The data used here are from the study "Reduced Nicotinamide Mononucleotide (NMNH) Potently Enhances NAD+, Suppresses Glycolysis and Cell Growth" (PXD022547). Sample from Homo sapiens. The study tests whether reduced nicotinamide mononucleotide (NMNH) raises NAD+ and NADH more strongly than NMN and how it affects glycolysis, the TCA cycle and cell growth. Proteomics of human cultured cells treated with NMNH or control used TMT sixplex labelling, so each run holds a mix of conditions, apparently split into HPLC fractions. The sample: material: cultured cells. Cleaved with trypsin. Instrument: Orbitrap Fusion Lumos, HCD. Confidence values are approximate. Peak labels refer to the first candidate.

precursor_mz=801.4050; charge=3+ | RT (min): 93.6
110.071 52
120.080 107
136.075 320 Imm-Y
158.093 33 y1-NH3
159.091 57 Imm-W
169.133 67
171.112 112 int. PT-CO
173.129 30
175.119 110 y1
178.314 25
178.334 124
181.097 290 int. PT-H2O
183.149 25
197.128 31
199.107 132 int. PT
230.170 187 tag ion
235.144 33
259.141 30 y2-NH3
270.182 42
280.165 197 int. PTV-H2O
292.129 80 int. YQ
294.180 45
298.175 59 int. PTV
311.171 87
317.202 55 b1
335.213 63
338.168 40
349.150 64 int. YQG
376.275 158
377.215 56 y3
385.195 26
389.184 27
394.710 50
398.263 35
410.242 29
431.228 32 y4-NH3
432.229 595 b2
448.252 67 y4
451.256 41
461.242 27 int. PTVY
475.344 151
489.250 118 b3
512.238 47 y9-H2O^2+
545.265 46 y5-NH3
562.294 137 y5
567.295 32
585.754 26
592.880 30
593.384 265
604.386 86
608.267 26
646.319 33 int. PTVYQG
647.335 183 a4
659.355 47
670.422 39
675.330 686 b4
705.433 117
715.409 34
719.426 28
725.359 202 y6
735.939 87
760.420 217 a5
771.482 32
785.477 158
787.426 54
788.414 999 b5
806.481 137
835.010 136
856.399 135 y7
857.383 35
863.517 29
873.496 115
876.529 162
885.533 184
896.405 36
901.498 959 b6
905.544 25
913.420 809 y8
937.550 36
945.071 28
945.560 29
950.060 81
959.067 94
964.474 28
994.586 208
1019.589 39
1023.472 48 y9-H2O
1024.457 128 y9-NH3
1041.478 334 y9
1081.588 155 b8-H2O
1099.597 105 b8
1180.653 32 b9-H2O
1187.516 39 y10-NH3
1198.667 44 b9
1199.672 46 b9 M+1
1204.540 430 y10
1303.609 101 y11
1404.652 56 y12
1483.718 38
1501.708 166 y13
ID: (tmt)-SN(deam)GWILPTVYQGMYNATTR
Posterior probability: 99%
Monoisotopic mass: 2401.1939 Da | Precursor mass error: -0.3 ppm | Explained intensity: 70% | Protein: Aflatoxin B1 aldehyde reductase member 2 (AKR7A2, O43488) | Protein's organism: Homo sapiens | Neutral mass: 2401.193 Da | Stretches of unproven order: none